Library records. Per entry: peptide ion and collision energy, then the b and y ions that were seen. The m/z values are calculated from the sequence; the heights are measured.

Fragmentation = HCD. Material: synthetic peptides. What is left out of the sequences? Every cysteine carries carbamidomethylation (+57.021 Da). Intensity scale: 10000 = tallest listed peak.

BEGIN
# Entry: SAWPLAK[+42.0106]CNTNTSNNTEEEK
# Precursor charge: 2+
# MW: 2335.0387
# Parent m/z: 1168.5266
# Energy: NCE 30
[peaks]
276.155:800 y2;
345.156:1400 b3;
405.198:500 y3;
442.208:1400 b4;
534.241:400 y4;
626.330:900 b6;
635.288:500 y5;
749.331:400 y6;
796.435:300 b7;
863.374:1300 y7;
950.406:1801 y8;
996.452:10000 y17²⁺;
1051.454:1300 y9;
1089.492:3201 y18²⁺;
1165.497:1700 y10;
1266.544:1200 y11;
1380.587:1600 y12;
1540.618:2800 y13;
1710.724:1600 y14;
1781.761:400 y15;
1991.897:300 y17
END

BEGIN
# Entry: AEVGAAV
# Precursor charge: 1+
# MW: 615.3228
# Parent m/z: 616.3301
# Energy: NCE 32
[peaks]
118.086:400 y1;
189.123:4700 y2;
201.087:10000 b2;
260.160:800 y3;
300.155:2300 b3;
317.182:1700 y4;
357.177:4199 b4;
416.250:2400 y5;
428.214:5200 b5;
499.251:2400 b6
END

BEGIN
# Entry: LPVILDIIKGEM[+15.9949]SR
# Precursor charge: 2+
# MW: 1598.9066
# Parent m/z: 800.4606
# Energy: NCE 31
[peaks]
211.144:4800 b2;
310.213:10000 b3;
423.297:6699 b4;
589.316:2100 y10²⁺;
595.250:5601 y5;
645.858:4099 y11²⁺;
651.408:3301 b6;
723.345:2900 y6;
743.919:6899 y13²⁺;
764.492:2100 b7;
836.429:3899 y7;
949.514:3501 y8;
1064.541:6499 y9;
1177.625:6602 y10;
1290.709:2000 y11;
1389.777:2000 y12
END

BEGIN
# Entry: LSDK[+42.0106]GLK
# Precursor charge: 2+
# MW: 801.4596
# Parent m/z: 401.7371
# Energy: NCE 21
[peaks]
147.113:600 y1;
201.123:1700 b2;
316.150:200 b3;
317.218:400 y3;
345.195:200 y6²⁺;
487.324:900 y4;
543.277:200 b5;
602.351:4399 y5;
656.361:200 b6;
689.383:10000 y6
END

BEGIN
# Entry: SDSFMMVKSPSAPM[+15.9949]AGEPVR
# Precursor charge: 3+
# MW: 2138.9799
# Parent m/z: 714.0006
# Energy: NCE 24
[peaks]
175.119:300 y1;
203.066:500 b2;
290.098:500 b3;
371.240:500 y3;
388.192:100 y7²⁺;
436.718:10000 y8²⁺;
437.167:200 b4;
472.237:700 y9²⁺;
500.283:100 y4;
557.304:1100 y5;
564.279:500 y11²⁺;
568.207:400 b5;
607.795:300 y12²⁺;
628.341:1300 y6;
671.843:1400 y13²⁺;
699.248:500 b6;
721.377:1200 y14²⁺;
775.377:500 y7;
786.897:1700 y15²⁺;
798.316:600 b7;
852.417:1500 y16²⁺;
872.429:2100 y8;
925.952:500 y17²⁺;
943.467:200 y9;
969.468:300 y18²⁺;
1013.443:400 b9;
1030.499:100 y10;
1127.551:500 y11;
1197.528:200 b11;
1214.583:300 y12;
1268.565:1400 b12
END

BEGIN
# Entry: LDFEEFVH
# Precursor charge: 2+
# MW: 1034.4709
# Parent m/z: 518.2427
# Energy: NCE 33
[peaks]
156.077:10000 y1;
229.118:2000 b2;
255.145:2100 y2;
376.187:400 b3;
402.214:900 y3;
531.256:1700 y4;
660.299:1400 y5;
807.367:2200 y6;
922.394:1899 y7
END

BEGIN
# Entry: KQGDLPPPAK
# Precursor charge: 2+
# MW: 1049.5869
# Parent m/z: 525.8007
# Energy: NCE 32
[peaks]
147.113:10000 y1;
257.161:1818 b2;
315.203:2424 y3;
320.177:3029 b6²⁺;
368.703:2121 b7²⁺;
412.255:4242 y4;
509.308:5754 y5;
542.293:3332 b5;
622.392:3635 y6;
794.441:5455 y8;
904.489:1818 b9;
922.499:3939 y9
END

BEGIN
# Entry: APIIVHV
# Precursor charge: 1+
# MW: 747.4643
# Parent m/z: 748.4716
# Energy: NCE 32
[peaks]
169.097:1000 b2;
255.145:10000 y2;
282.181:4199 b3;
354.214:3799 y3;
395.265:5298 b4;
467.298:1500 y4;
494.334:3201 b5;
580.382:400 y5;
631.393:3000 b6;
677.434:200 y6
END

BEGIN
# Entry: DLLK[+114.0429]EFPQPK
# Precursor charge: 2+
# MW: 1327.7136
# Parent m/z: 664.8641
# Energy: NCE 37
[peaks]
147.113:1500 y1;
229.118:3401 b2;
244.166:10000 y2;
342.202:500 b3;
469.277:5000 y4;
494.267:1200 y7²⁺;
550.809:700 y8²⁺;
584.340:500 b4;
616.345:3401 y5;
745.388:4900 y6;
860.451:300 b6;
987.526:3301 y7;
1100.610:1000 y8
END